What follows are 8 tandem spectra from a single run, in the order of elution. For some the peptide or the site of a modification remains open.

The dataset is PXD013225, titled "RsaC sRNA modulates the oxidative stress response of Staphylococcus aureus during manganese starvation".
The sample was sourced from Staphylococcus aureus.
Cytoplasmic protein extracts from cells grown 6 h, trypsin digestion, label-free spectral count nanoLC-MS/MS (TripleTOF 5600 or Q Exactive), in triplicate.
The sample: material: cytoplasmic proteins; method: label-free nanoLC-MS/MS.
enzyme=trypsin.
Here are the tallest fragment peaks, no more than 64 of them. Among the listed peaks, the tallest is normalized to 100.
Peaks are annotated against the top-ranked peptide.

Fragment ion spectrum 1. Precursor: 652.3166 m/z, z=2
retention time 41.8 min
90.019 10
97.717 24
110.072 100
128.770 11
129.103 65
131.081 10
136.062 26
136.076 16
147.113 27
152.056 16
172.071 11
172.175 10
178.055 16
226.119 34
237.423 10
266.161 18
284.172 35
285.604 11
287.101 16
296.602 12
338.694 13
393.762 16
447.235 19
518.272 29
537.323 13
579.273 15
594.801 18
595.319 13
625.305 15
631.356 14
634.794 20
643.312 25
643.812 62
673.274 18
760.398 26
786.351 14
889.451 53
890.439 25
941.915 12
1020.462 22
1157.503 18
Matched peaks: 147.113 y1 | 284.172 y2 | 447.235 y3 | 518.272 y4 | 631.356 y5 | 760.398 y6 | 889.451 y7 | 594.801 y10^2 | 287.101 b3 | 673.274 b6 | 786.351 b7 | 1020.462 b9 | 1157.503 b10 | 579.273 b10^2 | 129.103 y1-H2O | 266.161 y2-H2O | 643.312 parent-H2O^2 | 643.812 parent-NH3^2 | 172.071 internal-GN | 110.072 H immonium | 136.076 Y immonium
Putative peptide: N[Deamidated]GNKEEIAYHK (highly likely) / NGN[Deamidated]KEEIAYHK (less likely)
Localization is not certain.
Share of listed intensity explained: 66%
Bonds covered: 9 of 10
Neutral mass: 1302.619 Da
Order taken from the database: G2-N3

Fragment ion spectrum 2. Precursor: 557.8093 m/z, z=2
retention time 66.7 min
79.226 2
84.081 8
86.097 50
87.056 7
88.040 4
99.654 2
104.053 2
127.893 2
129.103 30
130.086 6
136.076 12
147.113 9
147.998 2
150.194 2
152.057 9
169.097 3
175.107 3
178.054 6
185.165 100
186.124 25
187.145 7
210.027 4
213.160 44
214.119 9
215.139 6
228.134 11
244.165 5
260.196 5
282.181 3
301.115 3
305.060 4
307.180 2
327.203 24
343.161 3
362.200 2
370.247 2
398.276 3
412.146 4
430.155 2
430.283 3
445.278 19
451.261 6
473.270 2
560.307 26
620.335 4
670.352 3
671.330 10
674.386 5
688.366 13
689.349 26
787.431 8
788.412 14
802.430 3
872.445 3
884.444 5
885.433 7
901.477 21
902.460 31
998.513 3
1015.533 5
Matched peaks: 147.113 y1 | 260.196 y2 | 445.278 y4 | 560.307 y5 | 689.349 y6 | 788.412 y7 | 902.460 y8 | 1015.533 y9 | 213.160 b2 | 327.203 b3 | 129.103 y1-H2O | 130.086 y1-NH3 | 370.247 y3-H2O | 671.330 y6-H2O | 884.444 y8-H2O | 885.433 y8-NH3 | 998.513 y9-NH3 | 185.165 a2 | 186.124 internal-NV-CO | 214.119 internal-NV | 228.134 internal-LN | 301.115 internal-N[Deamidated]GQ | 343.161 internal-NVE | 430.155 internal-EN[Deamidated]GQ | 84.081 K-NH3 immonium | 86.097 L/I immonium | 87.056 N immonium
Putative peptide: VLNVEN[Deamidated]GQLK (almost certain)
Share of listed intensity explained: 75%
Bonds covered: 8 of 9
Neutral mass: 1113.604 Da
Order taken from the database: G7-Q8

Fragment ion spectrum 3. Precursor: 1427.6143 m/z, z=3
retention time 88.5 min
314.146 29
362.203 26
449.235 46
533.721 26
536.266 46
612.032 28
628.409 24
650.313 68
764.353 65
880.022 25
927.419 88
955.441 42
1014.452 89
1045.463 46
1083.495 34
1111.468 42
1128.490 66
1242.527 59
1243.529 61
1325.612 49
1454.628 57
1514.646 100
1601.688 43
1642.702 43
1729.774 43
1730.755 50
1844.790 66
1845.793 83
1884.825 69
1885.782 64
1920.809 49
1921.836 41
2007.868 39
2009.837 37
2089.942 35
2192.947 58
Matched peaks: 362.203 y3 | 449.235 y4 | 536.266 y5 | 650.313 y6 | 764.353 y7 | 927.419 y8 | 1014.452 y9 | 1128.490 y10 | 1242.527 y11 | 1514.646 y14 | 1642.702 y15 | 1884.825 y18 | 314.146 b3 | 955.441 b9 | 1083.495 b10 | 1325.612 b12 | 1454.628 b13 | 1601.688 b14 | 1729.774 b15 | 1844.790 b16 | 2007.868 b17 | 2192.947 b19 | 1111.468 y10-NH3 | 1243.529 y11 M+1 | 1845.793 b16 M+1
Putative peptide: NAQQNGGQR[Deamidated]QQNEFQDYGQGFGGQQSGQNNSYNNSSNTK (more likely than not) / NAQQN[Deamidated]GGQRQQNEFQDYGQGFGGQQSGQNNSYNNSSNTK (less likely)
Localization is not certain.
Neutral mass: 4279.821 Da

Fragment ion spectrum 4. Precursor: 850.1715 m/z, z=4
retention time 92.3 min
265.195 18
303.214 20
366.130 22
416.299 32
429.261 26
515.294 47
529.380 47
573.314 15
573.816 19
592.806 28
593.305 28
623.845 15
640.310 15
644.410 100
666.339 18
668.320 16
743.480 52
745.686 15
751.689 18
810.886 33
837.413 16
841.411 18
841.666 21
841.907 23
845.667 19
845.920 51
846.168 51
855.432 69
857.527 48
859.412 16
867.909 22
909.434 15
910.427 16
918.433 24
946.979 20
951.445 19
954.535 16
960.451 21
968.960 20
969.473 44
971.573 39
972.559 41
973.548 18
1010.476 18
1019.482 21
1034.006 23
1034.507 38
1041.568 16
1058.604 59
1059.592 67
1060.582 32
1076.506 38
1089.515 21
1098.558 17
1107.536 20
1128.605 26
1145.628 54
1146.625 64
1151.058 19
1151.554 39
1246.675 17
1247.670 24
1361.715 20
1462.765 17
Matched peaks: 303.214 y2 | 416.299 y3 | 529.380 y4 | 265.195 y4^2 | 644.410 y5 | 743.480 y6 | 857.527 y7 | 429.261 y7^2 | 971.573 y8 | 1058.604 y9 | 1145.628 y10 | 573.314 y10^2 | 1246.675 y11 | 623.845 y11^2 | 593.305 y16^3 | 946.979 y17^2 | 1034.006 y19^2 | 1107.536 y20^2 | 1151.058 y21^2 | 515.294 b5 | 855.432 b8 | 969.473 b9 | 592.806 b11^2 | 666.339 b12^2 | 810.886 b15^2 | 867.909 b16^2 | 918.433 b17^2 | 968.960 b18^2 | 1019.482 b19^2 | 1076.506 b20^2 | 751.689 b21^3 | 954.535 y8-NH3 | 1041.568 y9-NH3 | 1128.605 y10-NH3 | 837.413 b8-H2O | 909.434 b17-H2O^2 | 960.451 b18-NH3^2 | 1010.476 b19-H2O^2 | 845.667 parent-H2O^4 | 845.920 parent-NH3^4 | 573.816 y10^2 M+1 | 846.168 parent-NH3^4 M+1 | 1034.507 y19^2 M+1 | 1146.625 y10 M+1 | 1151.554 y21^2 M+1 | 1247.670 y11 M+1
Putative peptide: VATSRPQDNKSFSSN[Deamidated]NTTTNTSSNNVDILKR (highly likely) / VATSRPQDNKSFSSNN[Deamidated]TTTNTSSNNVDILKR (less likely)
Localization is not certain.
Share of listed intensity explained: 78%
Bonds covered: 22 of 30
Organism: Staphylococcus aureus
Neutral mass: 3396.657 Da
Order taken from the database: V1-R5, P6-D8, K30-R31

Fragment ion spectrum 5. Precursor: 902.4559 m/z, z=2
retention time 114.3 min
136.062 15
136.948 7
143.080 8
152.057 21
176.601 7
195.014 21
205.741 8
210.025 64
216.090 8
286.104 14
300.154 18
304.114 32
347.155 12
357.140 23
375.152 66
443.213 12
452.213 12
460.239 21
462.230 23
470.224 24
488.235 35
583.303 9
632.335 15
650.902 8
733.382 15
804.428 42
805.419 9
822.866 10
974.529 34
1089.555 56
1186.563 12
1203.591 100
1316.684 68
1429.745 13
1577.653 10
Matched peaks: 462.230 y4 | 632.335 y6 | 733.382 y7 | 804.428 y8 | 974.529 y10 | 1089.555 y11 | 1203.591 y12 | 1316.684 y13 | 304.114 b3 | 375.152 b4 | 488.235 b5 | 1186.563 y12-NH3 | 286.104 b3-H2O | 357.140 b4-H2O | 470.224 b5-H2O | 583.303 b6-H2O | 347.155 a4 | 460.239 a5 | 300.154 internal-DAL
Putative peptide: STDALLNN[Deamidated]AVATAVETGR (almost certain)
Share of listed intensity explained: 73%
Bonds covered: 10 of 17
Organism: Staphylococcus aureus
Neutral mass: 1802.897 Da
Order taken from the database: S1-D3, A9-V10, A13-V14, E15-R18

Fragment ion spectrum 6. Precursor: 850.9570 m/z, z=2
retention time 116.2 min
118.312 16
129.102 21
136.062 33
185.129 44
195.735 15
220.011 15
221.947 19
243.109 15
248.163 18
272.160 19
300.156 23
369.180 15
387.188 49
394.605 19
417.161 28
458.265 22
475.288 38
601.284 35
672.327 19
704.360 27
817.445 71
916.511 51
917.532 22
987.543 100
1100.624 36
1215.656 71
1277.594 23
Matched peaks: 248.163 y2 | 475.288 y5 | 704.360 y7 | 817.445 y8 | 916.511 y9 | 987.543 y10 | 1100.624 y11 | 1215.656 y12 | 185.129 b2 | 272.160 b3 | 387.188 b4 | 601.284 b6 | 129.102 y1-H2O | 458.265 y5-NH3 | 369.180 b4-H2O | 300.156 internal-DIA | 417.161 internal-SDVD
Putative peptide: ALSDVDIAVINN[Deamidated]GVATK (highly likely)
Share of listed intensity explained: 77%
Bonds covered: 11 of 16
Neutral mass: 1699.899 Da
Order taken from the database: A1-L2, N11-N12, G13-A15, T16-K17

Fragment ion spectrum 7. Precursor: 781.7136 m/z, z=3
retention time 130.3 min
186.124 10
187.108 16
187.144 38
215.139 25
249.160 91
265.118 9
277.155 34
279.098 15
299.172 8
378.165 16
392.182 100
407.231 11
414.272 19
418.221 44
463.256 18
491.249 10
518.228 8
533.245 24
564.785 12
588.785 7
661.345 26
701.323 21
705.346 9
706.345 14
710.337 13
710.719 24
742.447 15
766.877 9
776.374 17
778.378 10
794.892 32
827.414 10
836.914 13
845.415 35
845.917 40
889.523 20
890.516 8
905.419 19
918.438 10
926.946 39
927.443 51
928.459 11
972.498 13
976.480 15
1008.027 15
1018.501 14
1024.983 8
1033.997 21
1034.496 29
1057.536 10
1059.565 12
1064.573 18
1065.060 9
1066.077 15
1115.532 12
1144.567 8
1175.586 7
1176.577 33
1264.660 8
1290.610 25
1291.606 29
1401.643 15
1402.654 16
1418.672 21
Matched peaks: 418.221 y3 | 533.245 y4 | 661.345 y5 | 776.374 y6 | 905.419 y7 | 1018.501 y8 | 1176.577 y10 | 588.785 y10^2 | 1290.610 y11 | 1418.672 y12 | 794.892 y14^2 | 845.415 y15^2 | 926.946 y16^2 | 976.480 y17^2 | 1033.997 y18^2 | 1115.532 y19^2 | 277.155 b2 | 392.182 b3 | 491.249 b4 | 1401.643 y12-NH3 | 701.323 y12-NH3^2 | 836.914 y15-NH3^2 | 918.438 y16-NH3^2 | 1024.983 y18-H2O^2 | 249.160 a2 | 463.256 a4 | 187.144 internal-TL-CO | 215.139 internal-TL | 265.118 internal-YT | 279.098 internal-YD | 299.172 internal-GIQ | 378.165 internal-YDV | 845.917 y15^2 M+1 | 927.443 y16^2 M+1 | 1034.496 y18^2 M+1 | 1291.606 y11 M+1 | 1402.654 y12-NH3 M+1
Putative peptide: LYDVYTGIQNGTLEDKN[Deamidated]GWR (almost certain)
Share of listed intensity explained: 75%
Bonds covered: 15 of 19
Organism: Staphylococcus aureus
Neutral mass: 2342.119 Da
Order taken from the database: G7-I8, G11-T12, G18-R20

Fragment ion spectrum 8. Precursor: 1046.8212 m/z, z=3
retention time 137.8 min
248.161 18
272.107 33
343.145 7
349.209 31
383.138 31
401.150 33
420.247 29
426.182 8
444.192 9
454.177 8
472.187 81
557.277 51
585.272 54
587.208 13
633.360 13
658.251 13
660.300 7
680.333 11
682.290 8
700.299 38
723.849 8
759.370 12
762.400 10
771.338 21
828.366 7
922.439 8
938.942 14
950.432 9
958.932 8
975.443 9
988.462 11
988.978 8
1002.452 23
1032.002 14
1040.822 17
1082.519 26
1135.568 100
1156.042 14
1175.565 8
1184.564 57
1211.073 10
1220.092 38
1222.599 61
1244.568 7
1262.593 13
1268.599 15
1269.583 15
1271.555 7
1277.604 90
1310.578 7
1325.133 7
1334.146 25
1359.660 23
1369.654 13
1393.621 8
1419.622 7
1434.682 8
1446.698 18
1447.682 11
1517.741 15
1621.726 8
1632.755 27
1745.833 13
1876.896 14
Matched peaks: 248.161 y2 | 349.209 y3 | 420.247 y4 | 633.360 y6 | 762.400 y7 | 1135.568 y10 | 1222.599 y11 | 1359.660 y12 | 680.333 y12^2 | 1446.698 y13 | 723.849 y13^2 | 1517.741 y14 | 759.370 y14^2 | 1632.755 y15 | 1745.833 y16 | 1876.896 y17 | 938.942 y17^2 | 1032.002 y19^2 | 1082.519 y20^2 | 1156.042 y21^2 | 1184.564 y22^2 | 1220.092 y23^2 | 1277.604 y24^2 | 1334.146 y25^2 | 1369.654 y26^2 | 272.107 b2 | 401.150 b3 | 472.187 b4 | 585.272 b5 | 700.299 b6 | 771.338 b7 | 828.366 b8 | 1262.593 b12 | 1393.621 b13 | 1621.726 b15 | 958.932 b18^2 | 1002.452 b19^2 | 1310.578 b24^2 | 1175.565 y22-H2O^2 | 1211.073 y23-H2O^2 | 1268.599 y24-H2O^2 | 1325.133 y25-H2O^2 | 383.138 b3-H2O | 454.177 b4-H2O | 682.290 b6-H2O | 1244.568 b12-H2O | 950.432 b18-NH3^2 | 444.192 a4 | 557.277 a5 | 1040.822 parent-H2O^3
Putative peptide: C[Pyro-carbamidomethyl]KEAIDAGFTSVMIDASHSPFEENVATTK (more likely than not)
Neutral mass: 3137.442 Da